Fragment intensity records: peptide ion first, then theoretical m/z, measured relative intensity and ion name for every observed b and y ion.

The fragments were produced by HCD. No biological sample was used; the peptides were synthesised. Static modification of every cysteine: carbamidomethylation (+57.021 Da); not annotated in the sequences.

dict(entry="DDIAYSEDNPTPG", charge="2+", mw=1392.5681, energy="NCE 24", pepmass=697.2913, peak_mz=np.array([173.0921,344.1452,415.1823,1221.4906,816.3370,578.2457,1023.3901,371.1925,665.2777,979.4003,231.0612,485.2354,909.3472,1050.4375,729.3050]), rel=np.array([100.0,22.0,22.0,10.0,9.0,8.0,8.0,7.0,5.0,5.0,3.0,3.0,3.0,3.0,2.0]), label=["y(2)","b(3)","b(4)","b(11)","y(8)","b(5)","b(9)","y(4)","b(6)","y(9)","b(2)","y(5)","b(8)","y(10)","y(7)"])

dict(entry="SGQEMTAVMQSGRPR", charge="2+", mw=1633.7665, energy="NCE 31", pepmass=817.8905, peak_mz=np.array([617.3132,272.1717,402.1619,831.4254,175.1190,1363.6093,1102.5786,551.7929,930.4938,1001.5309,273.1194,705.2872,681.8345,804.3557]), rel=np.array([100.0,93.0,59.0,56.0,44.0,42.0,23.0,20.0,20.0,20.0,18.0,18.0,15.0,14.0]), label=["y(11)²⁺","y(2)","b(4)","y(7)","y(1)","b(13)","y(10)","y(10)²⁺","y(8)","y(9)","b(3)","b(7)","y(12)²⁺","b(8)"])

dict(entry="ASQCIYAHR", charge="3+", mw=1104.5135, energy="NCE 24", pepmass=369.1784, peak_mz=np.array([546.2783,383.2150,517.7454,410.2001,819.3930,659.3624,312.1779,159.0764,175.1190,273.6428,474.2294,330.1848,447.1656,156.5926,192.1111,287.1350,560.2497]), rel=np.array([100.0,60.0,42.0,41.0,38.0,34.0,28.0,23.0,20.0,14.0,10.0,8.0,5.0,3.0,2.0,2.0,1.0]), label=["y(4)","y(3)","y(8)²⁺","y(6)²⁺","y(6)","y(5)","y(2)","b(2)","y(1)","y(4)²⁺","y(7)²⁺","y(5)²⁺","b(4)","y(2)²⁺","y(3)²⁺","b(3)","b(5)"])

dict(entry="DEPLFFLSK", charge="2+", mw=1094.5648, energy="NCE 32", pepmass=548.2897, peak_mz=np.array([426.2549,851.5026,641.3657,754.4498,245.0768,494.2973,234.1448,347.2289,147.1128,342.1296]), rel=np.array([100.0,67.0,62.0,34.0,23.0,17.0,14.0,9.0,6.0,3.0]), label=["y(7)²⁺","y(7)","y(5)","y(6)","b(2)","y(4)","y(2)","y(3)","y(1)","b(3)"])

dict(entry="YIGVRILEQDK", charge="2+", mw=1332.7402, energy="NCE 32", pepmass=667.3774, peak_mz=np.array([1057.6000,944.5564,1187.6418,262.1397,147.1128,1072.6150,277.1547,529.3036,585.8457,815.5138,390.1983,519.2409,589.3456,334.1761,901.5101,1170.6841]), rel=np.array([100.0,72.7,72.7,63.6,54.5,45.5,27.3,27.3,27.3,27.3,18.2,18.2,18.2,9.1,9.1,9.1]), label=["y(9)","b(8)","b(10)","y(2)","y(1)","b(9)","b(2)","y(9)²⁺","y(10)²⁺","b(7)","y(3)","y(4)","b(5)","b(3)","y(7)","y(10)"])

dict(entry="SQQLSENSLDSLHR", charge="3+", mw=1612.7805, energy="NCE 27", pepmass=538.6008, peak_mz=np.array([699.8522,216.0979,635.8229,579.2809,627.3209,344.1565,512.2939,175.1190,471.2436,827.4370,1157.5546,740.4050,312.1779,535.7649,941.4799,457.2405,425.2619,370.7061,314.1641,414.2221,874.3901,1070.5225,256.6506,544.2725,673.3151,787.3581]), rel=np.array([100.0,92.6,85.2,81.5,70.4,28.4,27.1,19.8,17.3,17.3,17.3,16.1,14.8,14.8,14.8,12.3,7.4,6.2,4.9,4.9,4.9,4.9,3.7,2.5,2.5,2.5]), label=["y(12)²⁺","b(2)","y(11)²⁺","y(10)²⁺","y(5)","b(3)","y(4)","y(1)","y(8)²⁺","y(7)","y(10)","y(6)","y(2)","y(9)²⁺","y(8)","b(4)","y(3)","y(6)²⁺","y(5)²⁺","y(7)²⁺","b(8)","y(9)","y(4)²⁺","b(5)","b(6)","b(7)"])

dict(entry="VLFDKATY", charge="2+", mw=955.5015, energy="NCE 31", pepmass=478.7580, peak_mz=np.array([744.3563,213.1598,597.2878,482.2609,182.0812,857.4404,283.1288,775.4349]), rel=np.array([100.0,57.0,35.0,29.0,25.0,22.0,8.0,8.0]), label=["y(6)","b(2)","y(5)","y(4)","y(1)","y(7)","y(2)","b(7)"])

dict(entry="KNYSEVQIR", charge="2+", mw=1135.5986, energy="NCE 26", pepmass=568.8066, peak_mz=np.array([1008.5109,894.4680,731.4046,515.3300,644.3726,243.1452,175.1190,406.2085,416.2616,622.2831,288.2030,962.4942,361.1794,493.2405,721.3515,849.4101,504.7591]), rel=np.array([100.0,62.9,42.3,13.4,12.4,10.3,8.2,7.2,7.2,4.1,3.1,3.1,2.1,2.1,2.1,2.1,1.0]), label=["y(8)","y(7)","y(6)","y(4)","y(5)","b(2)","y(1)","b(3)","y(3)","b(5)","y(2)","b(8)","b(6)²⁺","b(4)","b(6)","b(7)","y(8)²⁺"])